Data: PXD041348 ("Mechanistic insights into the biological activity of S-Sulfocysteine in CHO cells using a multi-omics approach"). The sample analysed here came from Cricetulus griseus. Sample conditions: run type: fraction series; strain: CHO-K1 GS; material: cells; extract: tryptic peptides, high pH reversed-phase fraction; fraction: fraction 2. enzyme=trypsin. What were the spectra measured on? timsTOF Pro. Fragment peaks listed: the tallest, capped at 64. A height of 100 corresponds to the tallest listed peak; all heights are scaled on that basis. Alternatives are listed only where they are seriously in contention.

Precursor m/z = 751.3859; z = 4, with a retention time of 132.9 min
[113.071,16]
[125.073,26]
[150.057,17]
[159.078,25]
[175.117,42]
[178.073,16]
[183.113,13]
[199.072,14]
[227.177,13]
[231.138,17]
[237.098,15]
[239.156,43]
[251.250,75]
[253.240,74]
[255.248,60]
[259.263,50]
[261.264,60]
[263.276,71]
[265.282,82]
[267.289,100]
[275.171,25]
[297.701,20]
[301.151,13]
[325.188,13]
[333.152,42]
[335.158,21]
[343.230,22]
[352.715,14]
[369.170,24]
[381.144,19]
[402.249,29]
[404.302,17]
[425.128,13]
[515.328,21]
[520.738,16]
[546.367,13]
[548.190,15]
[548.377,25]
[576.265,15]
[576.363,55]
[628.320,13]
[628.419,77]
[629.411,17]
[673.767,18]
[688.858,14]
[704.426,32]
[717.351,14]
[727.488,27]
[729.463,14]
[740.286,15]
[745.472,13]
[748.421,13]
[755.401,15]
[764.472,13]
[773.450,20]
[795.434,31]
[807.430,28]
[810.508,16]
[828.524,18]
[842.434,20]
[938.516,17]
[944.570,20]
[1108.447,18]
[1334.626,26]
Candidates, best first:
  [+304.2071]-VTAQSTNSEETM[+15.9949]QGEFNTVLLAVGR | 0.90
PTMs: a TMTpro tag on the N-terminus and oxidation on M12; Molecular formula: C120[13C]7H209N33[15N]2O46S; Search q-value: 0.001; Observed mass: 3001.514 Da; Stretches of unproven order: V1-A3, S5-N17, A22-G24
Assignments: y(1) at 175.117, int TAQ at 301.151, y(4) at 402.249, y(5) at 515.328, a(3) at 548.377, b(3) at 576.363, y(6) at 628.419, b(4) at 704.426, y(7) at 727.488, b(5)-18 at 773.450, y(8)-18 at 810.508, y(8) at 828.524, b(10)-17 at 1334.626